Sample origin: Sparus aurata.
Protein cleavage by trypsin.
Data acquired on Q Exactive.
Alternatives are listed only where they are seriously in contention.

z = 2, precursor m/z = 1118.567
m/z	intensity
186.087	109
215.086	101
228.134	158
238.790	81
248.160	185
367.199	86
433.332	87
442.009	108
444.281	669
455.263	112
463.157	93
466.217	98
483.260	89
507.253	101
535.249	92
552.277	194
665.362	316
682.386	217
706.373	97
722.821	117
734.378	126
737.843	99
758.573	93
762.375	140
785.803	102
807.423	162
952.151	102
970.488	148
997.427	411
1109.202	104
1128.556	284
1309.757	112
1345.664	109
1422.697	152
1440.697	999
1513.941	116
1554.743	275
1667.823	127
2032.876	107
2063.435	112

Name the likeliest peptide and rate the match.
GVLNANLNPSQGTYTFDPVTK, 99%

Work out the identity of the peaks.
y13 = 1440.70, y4 = 444.28, b7-17 = 665.36, y10 = 1128.56, y14 = 1554.74, b7 = 682.39, b6-17 = 552.28, y2 = 248.16, y7 = 807.42, LN internal = 228.13, y13-18 = 1422.70, y8 = 970.49, y15 = 1667.82, b5 = 455.26, NA internal = 186.09, y6 = 706.37, b4-17 = 367.20

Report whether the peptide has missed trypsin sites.
Count: 0.